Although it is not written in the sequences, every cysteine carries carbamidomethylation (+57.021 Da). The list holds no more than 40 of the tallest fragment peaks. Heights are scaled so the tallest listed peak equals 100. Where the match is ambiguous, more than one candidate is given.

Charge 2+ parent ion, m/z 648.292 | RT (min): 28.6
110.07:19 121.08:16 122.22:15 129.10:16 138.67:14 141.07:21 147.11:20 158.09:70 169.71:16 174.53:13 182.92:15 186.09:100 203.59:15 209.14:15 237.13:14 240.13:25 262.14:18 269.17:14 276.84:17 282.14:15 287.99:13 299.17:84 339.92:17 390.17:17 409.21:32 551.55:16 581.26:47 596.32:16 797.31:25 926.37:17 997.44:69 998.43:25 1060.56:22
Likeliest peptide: NALAETDGDFDK, probability 99%
Modifications: none
Molecular formula: C54H82N14O23
Monoisotopic mass: 1294.5677 Da
Explained intensity: 50%
Protein: Elongation factor Ts (tsf, P9WNM1)
Residues the ladder does not order: N1-A2, E5-D7, G8-D9
Explained peaks:
ion	m/z
y1-H2O	129.10
y1	147.11
a2	158.09
b2	186.09
y2	262.14
b3-NH3	282.14
b3	299.17
y7-H2O^2+	390.17
y3	409.21
y5	581.26
y8	926.37

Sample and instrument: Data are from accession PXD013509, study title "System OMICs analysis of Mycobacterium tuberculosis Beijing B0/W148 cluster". In terms of species, the sample is from Mycobacterium tuberculosis. Sample details: material: cells; medium: Middlebrook 7H9 with OADC; extract: whole-cell lysate, in-gel trypsin digest. Peptides were produced with trypsin as the protease. The instrument in this experiment was Q Exactive.